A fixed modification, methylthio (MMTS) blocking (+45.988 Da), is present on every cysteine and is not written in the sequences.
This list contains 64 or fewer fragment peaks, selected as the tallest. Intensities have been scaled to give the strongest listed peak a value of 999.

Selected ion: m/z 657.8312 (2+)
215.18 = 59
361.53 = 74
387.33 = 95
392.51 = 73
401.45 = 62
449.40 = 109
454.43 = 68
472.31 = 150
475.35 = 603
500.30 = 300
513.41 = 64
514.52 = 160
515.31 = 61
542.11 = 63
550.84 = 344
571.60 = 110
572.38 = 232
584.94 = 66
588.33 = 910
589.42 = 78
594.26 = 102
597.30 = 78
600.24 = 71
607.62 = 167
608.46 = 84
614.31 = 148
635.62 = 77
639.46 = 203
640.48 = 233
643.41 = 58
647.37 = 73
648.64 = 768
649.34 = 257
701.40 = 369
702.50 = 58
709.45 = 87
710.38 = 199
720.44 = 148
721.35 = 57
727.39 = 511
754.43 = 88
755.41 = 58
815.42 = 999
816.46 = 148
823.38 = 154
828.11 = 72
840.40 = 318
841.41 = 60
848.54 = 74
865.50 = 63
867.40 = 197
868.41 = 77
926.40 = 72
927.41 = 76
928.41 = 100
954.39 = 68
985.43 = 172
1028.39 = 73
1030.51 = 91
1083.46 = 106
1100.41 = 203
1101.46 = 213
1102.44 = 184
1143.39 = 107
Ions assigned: 387.33: b4; 472.31: a5; 475.35: y4; 500.30: b5; 550.84: y10(2+); 588.33: y5; 589.42: y5 iso1; 597.30: b6-NH3; 600.24: y11(2+); 614.31: b6; 648.64: prec-H2O(2+); 701.40: y6; 702.50: y6 iso1; 709.45: b7-H2O; 710.38: b7-NH3; 727.39: b7; 815.42: y7; 816.46: y7 iso1; 823.38: b8-NH3; 840.40: b8; 841.41: b8 iso1; 928.41: y8; 954.39: b9; 985.43: y9; 1083.46: b10
Possible identities:
1) DVDGLNIINEGR (good, 90%)
PTMs: none
Molecular formula: C54H91N17O21
Share of listed intensity explained: 62%
Bonds covered: 10 of 11
Neutral mass: 1313.648 Da

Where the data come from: The specimen is from Bemisia tabaci. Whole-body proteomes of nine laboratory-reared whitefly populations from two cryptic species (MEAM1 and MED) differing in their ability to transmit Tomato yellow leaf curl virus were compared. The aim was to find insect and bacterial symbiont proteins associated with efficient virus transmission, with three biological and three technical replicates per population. Conditions of this sample: material: whole adult insects; medium: cotton seedlings. The protease here was trypsin. Acquired on LTQ Orbitrap Velos. Fragment masses are of low resolution, good to about 0.5 m/z.